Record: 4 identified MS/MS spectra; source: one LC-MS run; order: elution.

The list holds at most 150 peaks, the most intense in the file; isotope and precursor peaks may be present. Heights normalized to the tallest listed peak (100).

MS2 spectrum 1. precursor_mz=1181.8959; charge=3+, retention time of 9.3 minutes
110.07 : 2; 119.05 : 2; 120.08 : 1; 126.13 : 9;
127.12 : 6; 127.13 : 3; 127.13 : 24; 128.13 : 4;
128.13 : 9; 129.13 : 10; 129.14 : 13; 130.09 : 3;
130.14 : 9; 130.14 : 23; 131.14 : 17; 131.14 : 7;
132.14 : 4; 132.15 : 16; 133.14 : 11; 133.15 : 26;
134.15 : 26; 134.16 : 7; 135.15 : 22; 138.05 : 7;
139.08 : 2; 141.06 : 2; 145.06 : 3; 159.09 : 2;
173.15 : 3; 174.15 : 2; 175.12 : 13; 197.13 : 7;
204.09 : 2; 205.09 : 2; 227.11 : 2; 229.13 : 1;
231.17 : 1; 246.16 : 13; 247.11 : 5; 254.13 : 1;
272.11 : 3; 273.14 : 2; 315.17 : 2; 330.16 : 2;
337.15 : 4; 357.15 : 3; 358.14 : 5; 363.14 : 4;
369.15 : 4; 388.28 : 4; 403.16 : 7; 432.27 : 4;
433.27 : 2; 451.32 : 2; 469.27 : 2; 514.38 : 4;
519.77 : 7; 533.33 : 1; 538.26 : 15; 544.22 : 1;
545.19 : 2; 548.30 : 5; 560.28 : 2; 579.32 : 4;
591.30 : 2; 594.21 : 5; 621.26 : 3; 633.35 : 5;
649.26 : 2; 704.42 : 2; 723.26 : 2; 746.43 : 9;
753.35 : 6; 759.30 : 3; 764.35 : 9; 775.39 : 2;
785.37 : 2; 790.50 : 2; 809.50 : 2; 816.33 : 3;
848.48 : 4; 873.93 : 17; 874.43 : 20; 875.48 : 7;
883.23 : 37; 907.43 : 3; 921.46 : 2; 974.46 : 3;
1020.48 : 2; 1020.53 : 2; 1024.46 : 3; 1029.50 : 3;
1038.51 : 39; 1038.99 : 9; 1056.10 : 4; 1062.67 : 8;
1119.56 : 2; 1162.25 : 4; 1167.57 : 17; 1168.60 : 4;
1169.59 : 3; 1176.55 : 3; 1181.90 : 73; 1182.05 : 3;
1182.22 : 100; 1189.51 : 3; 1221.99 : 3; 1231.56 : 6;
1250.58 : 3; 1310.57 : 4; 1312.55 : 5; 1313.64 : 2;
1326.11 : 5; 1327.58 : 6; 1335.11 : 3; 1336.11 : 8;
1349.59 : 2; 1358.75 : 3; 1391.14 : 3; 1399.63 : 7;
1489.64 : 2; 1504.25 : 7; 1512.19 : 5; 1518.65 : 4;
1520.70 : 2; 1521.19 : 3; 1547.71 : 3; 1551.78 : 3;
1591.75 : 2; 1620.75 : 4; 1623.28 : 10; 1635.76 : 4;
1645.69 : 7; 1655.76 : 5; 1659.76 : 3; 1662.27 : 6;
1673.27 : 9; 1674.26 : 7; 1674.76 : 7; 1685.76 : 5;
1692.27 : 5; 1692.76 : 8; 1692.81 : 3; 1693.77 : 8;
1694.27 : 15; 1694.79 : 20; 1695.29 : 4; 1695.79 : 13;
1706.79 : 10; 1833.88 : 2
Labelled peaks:
  175.12 y1
  246.16 y2
  538.26 y4
  764.35 y6
  1119.56 y9
  560.28 y9++
  753.35 y12++
  873.93 y14++
  1038.51 y17++
  1335.11 y21++
  1399.63 y22++
  1520.70 y24++
  633.35 b3
  746.43 b4
  875.48 b5
  1167.57 b7
  229.13 y2-NH3
  974.46 y8-NH3
  1231.56 y10-NH3
  1029.50 y17-H2O++
  1326.11 y21-H2O++
  1391.14 y22-NH3++
  1512.19 y24-NH3++
  1547.71 y25-NH3++
  1020.53 b6-H2O
  1181.90 precursor+++
  403.16 internal WDT
  159.09 imm W
  126.13 reporter
  127.12 reporter
  127.13 reporter
  127.13 reporter
  128.13 reporter
  128.13 reporter
  129.13 reporter
  129.14 reporter
  130.14 reporter
  130.14 reporter
  131.14 reporter
  131.14 reporter
  132.14 reporter
  132.15 reporter
  133.14 reporter
  133.15 reporter
  134.15 reporter
  134.16 reporter
  135.15 reporter
  874.43 y14++ iso1
  1182.22 precursor+++ iso1
  1521.19 y24++ iso1
Candidate sequences:
- [TMTpro]-QAELEYEWDTVELQQEEQARPEYEAR, 0.90

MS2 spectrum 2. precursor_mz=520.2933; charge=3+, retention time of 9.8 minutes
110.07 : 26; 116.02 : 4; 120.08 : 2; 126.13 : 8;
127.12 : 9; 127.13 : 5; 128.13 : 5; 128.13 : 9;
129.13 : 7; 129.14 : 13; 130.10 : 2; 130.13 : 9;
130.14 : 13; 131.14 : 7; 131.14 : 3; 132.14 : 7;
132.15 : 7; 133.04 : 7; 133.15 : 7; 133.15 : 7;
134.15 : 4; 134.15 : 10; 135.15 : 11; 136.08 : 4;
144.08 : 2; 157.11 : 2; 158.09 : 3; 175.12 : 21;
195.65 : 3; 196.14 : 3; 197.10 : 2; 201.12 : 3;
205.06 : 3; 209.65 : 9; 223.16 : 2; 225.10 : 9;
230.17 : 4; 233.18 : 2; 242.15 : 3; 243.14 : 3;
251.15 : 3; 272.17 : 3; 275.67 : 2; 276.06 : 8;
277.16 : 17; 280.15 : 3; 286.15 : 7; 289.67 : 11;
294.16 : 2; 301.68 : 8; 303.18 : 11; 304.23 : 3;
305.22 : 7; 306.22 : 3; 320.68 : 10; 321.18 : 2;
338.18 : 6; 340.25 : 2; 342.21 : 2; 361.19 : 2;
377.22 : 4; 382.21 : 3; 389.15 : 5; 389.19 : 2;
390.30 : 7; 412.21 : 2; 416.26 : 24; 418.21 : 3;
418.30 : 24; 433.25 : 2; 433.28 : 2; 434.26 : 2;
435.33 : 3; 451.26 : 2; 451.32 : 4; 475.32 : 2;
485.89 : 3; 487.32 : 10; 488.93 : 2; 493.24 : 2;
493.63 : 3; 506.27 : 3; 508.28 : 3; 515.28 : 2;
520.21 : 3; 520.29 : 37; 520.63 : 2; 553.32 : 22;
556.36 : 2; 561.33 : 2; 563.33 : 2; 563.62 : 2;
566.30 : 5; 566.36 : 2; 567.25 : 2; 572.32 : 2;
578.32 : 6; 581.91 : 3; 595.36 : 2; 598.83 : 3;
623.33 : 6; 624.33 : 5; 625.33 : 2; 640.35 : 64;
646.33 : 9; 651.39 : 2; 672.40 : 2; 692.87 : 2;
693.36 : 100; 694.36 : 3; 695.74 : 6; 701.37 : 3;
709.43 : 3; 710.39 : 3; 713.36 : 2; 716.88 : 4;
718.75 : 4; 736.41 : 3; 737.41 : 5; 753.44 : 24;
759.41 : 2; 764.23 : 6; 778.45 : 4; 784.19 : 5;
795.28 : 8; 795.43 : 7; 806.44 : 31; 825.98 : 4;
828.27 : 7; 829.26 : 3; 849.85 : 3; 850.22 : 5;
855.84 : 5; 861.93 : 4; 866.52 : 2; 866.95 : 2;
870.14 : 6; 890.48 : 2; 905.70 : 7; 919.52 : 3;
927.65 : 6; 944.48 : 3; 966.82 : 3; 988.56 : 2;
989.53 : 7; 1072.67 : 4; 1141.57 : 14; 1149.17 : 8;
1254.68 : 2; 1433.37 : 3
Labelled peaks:
  175.12 y1
  303.18 y2
  416.26 y3
  553.32 y4
  277.16 y4++
  640.35 y5
  320.68 y5++
  753.44 y6
  377.22 y6++
  866.52 y7
  1141.57 y9
  418.30 b1
  578.32 b2
  693.36 b3
  806.44 b4
  919.52 b5
  157.11 y1-H2O
  158.09 y1-NH3
  286.15 y2-NH3
  623.33 y5-NH3
  736.41 y6-NH3
  390.30 a1
  520.29 precursor+++
  197.10 internal SH-CO
  201.12 internal LS
  223.16 internal HL-CO
  225.10 internal SH
  242.15 internal LQ
  251.15 internal HL
  276.06 internal C[Carbamidomethyl]D
  338.18 internal LSH
  389.15 internal C[Carbamidomethyl]DL
  451.26 internal LLSH
  110.07 imm H
  133.04 imm C(cam)
  126.13 reporter
  127.12 reporter
  127.13 reporter
  128.13 reporter
  128.13 reporter
  129.13 reporter
  129.14 reporter
  130.13 reporter
  130.14 reporter
  131.14 reporter
  131.14 reporter
  132.14 reporter
  132.15 reporter
  133.15 reporter
  133.15 reporter
  134.15 reporter
  134.15 reporter
  135.15 reporter
  321.18 y5++ iso1
  520.63 precursor+++ iso1
  694.36 b3 iso1
Candidate sequences:
- [TMTpro]-LC[Carbamidomethyl]DLLSHLQR, 0.99

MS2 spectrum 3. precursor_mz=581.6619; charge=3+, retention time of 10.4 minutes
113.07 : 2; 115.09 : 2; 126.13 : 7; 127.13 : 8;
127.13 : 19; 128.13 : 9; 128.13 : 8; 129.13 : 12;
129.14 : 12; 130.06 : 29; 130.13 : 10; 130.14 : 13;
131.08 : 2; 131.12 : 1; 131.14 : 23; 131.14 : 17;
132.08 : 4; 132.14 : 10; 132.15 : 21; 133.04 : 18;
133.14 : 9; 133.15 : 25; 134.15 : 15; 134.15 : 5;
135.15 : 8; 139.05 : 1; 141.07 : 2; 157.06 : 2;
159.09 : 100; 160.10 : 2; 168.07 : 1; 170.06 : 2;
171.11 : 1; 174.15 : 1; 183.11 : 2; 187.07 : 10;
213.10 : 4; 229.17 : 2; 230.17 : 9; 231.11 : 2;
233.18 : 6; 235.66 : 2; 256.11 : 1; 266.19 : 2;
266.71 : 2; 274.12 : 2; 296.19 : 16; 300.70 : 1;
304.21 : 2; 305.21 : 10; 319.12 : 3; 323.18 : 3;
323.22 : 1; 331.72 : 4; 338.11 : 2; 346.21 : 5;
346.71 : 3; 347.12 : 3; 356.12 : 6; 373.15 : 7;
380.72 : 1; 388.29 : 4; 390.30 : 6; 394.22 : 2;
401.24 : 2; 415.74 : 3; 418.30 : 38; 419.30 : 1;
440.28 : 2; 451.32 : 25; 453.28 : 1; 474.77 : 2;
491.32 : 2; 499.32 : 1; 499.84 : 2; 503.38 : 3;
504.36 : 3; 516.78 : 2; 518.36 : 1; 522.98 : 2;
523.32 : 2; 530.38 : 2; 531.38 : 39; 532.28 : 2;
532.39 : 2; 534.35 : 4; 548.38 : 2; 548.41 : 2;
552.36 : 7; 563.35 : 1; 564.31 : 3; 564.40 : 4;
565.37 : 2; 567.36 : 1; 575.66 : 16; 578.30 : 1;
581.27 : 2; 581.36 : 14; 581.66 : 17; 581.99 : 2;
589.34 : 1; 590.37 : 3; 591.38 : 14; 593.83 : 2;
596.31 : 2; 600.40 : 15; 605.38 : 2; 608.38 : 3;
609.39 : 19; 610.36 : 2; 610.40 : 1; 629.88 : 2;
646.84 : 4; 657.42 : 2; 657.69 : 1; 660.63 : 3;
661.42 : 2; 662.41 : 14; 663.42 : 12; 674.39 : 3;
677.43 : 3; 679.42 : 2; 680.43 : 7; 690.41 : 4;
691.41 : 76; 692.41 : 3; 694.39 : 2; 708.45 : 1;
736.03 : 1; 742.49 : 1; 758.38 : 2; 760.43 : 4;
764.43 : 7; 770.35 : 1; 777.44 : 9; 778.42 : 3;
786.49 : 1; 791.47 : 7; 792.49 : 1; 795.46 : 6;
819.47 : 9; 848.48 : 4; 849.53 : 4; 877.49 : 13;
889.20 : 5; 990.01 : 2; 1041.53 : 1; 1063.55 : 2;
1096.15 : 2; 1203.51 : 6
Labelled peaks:
  451.32 y1
  552.36 y2
  609.39 y3
  680.43 y4
  795.46 y5
  418.30 b1
  531.38 b2
  691.41 b3
  877.49 b4
  1063.55 b6
  534.35 y2-H2O
  591.38 y3-H2O
  296.19 y3-H2O++
  662.41 y4-H2O
  331.72 y4-H2O++
  777.44 y5-H2O
  778.42 y5-NH3
  848.48 y6-H2O
  390.30 a1
  503.38 a2
  575.66 precursor-H2O+++
  581.66 precursor+++
  274.12 internal LC[Carbamidomethyl]
  319.12 internal C[Carbamidomethyl]W-CO
  347.12 internal C[Carbamidomethyl]W
  373.15 internal WAD
  133.04 imm C(cam)
  159.09 imm W
  305.21 cleaved tag
  126.13 reporter
  127.13 reporter
  127.13 reporter
  128.13 reporter
  128.13 reporter
  129.13 reporter
  129.14 reporter
  130.13 reporter
  130.14 reporter
  131.14 reporter
  131.14 reporter
  132.14 reporter
  132.15 reporter
  133.14 reporter
  133.15 reporter
  134.15 reporter
  134.15 reporter
  135.15 reporter
  160.10 imm W iso1
  419.30 b1 iso1
  532.39 b2 iso1
  581.99 precursor+++ iso1
  663.42 y4-H2O iso1
  692.41 b3 iso1
Candidate sequences:
- [TMTpro]-LLC[Carbamidomethyl]WADAGTK[TMTpro], 0.99

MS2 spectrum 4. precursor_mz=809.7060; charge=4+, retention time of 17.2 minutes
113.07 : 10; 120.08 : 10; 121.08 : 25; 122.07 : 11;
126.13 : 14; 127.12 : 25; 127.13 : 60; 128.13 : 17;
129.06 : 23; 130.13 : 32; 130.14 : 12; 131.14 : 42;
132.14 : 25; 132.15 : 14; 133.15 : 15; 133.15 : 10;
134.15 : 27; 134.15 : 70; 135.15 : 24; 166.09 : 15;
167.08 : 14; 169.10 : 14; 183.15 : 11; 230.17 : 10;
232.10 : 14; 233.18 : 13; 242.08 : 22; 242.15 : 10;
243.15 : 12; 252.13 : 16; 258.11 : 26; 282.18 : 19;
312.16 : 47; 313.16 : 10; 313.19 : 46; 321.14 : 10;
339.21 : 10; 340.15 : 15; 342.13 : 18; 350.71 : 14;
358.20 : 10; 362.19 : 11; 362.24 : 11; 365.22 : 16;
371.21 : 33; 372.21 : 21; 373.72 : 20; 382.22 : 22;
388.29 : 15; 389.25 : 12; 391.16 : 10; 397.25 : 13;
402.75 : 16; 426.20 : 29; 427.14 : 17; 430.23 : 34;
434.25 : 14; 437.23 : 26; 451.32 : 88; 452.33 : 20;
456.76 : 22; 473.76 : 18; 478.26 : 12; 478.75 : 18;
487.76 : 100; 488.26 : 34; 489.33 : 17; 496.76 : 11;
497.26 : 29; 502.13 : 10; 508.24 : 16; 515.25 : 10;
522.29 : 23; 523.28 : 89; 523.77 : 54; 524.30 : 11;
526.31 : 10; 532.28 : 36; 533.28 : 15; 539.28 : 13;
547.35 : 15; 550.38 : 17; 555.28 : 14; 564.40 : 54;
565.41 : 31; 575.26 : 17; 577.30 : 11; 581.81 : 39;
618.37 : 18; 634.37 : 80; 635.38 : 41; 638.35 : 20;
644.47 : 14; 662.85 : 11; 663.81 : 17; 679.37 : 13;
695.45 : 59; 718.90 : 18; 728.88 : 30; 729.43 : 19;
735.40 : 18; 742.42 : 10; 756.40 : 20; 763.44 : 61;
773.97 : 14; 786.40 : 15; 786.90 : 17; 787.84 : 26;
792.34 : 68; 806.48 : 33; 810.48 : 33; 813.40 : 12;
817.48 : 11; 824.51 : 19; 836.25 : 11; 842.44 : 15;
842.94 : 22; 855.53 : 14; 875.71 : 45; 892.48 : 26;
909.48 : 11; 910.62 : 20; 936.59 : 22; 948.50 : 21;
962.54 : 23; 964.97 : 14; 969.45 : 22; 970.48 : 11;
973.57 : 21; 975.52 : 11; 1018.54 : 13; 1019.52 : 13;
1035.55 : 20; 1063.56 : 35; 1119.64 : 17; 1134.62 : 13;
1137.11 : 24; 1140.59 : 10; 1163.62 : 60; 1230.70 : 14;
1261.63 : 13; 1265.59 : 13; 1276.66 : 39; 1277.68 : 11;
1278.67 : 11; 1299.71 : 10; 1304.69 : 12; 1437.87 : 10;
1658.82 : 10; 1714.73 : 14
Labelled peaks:
  451.32 y1
  564.40 y2
  695.45 y3
  936.59 y5
  434.25 b1
  547.35 b2
  634.37 b3
  1063.56 b7
  1276.66 b9
  806.48 y4-NH3
  126.13 reporter
  127.12 reporter
  127.13 reporter
  128.13 reporter
  130.13 reporter
  130.14 reporter
  131.14 reporter
  132.14 reporter
  132.15 reporter
  133.15 reporter
  133.15 reporter
  134.15 reporter
  134.15 reporter
  135.15 reporter
  565.41 y2 iso1
  635.38 b3 iso1
Candidate sequences:
- [TMTpro]-EISQETAVNPVDIVSTLQALQMLK[TMTpro], 0.90

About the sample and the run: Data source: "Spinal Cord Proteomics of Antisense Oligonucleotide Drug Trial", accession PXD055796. Sample species: Homo sapiens. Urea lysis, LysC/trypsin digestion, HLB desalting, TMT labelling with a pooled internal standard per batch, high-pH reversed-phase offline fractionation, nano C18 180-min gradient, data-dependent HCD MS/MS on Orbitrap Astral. Digest: trypsin. Fragmentation by HCD; spectra measured on Orbitrap Astral.